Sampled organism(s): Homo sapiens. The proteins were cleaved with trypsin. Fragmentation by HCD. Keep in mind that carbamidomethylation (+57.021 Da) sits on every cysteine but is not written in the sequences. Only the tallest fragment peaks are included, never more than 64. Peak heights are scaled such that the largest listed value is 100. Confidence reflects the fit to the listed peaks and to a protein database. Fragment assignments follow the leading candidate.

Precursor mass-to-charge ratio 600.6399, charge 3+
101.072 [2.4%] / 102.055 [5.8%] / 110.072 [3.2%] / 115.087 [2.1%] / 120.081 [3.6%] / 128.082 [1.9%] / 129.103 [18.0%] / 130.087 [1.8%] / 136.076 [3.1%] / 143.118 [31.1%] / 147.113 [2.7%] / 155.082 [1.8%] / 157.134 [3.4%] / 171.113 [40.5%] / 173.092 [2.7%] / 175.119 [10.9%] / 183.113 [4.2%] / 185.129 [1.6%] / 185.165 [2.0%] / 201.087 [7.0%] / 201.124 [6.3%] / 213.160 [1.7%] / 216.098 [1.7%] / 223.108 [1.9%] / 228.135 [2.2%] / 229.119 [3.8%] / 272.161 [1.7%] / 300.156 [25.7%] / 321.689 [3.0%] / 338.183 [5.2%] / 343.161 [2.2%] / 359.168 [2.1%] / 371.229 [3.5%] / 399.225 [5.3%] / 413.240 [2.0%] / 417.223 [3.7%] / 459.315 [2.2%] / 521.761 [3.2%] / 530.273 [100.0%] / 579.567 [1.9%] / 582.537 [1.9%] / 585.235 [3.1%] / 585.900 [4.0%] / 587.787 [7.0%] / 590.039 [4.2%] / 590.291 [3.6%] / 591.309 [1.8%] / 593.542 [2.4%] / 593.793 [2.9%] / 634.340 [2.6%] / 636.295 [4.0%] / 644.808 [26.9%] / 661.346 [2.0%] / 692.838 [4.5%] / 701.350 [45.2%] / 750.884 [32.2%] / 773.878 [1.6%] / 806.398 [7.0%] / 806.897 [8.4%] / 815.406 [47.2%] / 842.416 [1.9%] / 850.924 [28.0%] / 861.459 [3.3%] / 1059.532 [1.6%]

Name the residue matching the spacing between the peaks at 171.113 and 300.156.
Subtraction gives 129.043, which matches the residue mass of glutamate (E) (129.043).

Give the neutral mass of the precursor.
In daltons, 1798.898, from (m/z − 1.00728) × 3.

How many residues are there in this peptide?
Length: 15 residues.

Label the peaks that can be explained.
y1: 175.119
y3: 459.315
y6(2+): 417.223
y8: 1059.532
y8(2+): 530.273
y9(2+): 587.787
y10(2+): 644.808
y11(2+): 701.350
y12(2+): 750.884
y13(2+): 815.406
y14(2+): 850.924
b2: 171.113
b3: 300.156
b4: 399.225
y8-NH3(2+): 521.761
y10-NH3(2+): 636.295
y11-NH3(2+): 692.838
y13-H2O(2+): 806.398
y13-NH3(2+): 806.897
y14-NH3(2+): 842.416
a2: 143.118
a3: 272.161
a4: 371.229
AE-CO internal: 173.092
VL-CO internal: 185.165
AE internal: 201.087
EV-CO internal: 201.124
VL internal: 213.160
LN internal: 228.135
EV internal: 229.119
LND internal: 343.161
AEVL internal: 413.240
imm(E): 102.055

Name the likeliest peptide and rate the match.
* VAEVLNDPENMEKRR 99%

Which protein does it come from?
Kinesin light chain 1 (KLC1, Q07866), residues 506 to 520.

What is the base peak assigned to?
m/z: 530.273 | Ion: y8(2+) | Description: the last 8 residues (PENMEKRR), charge 2+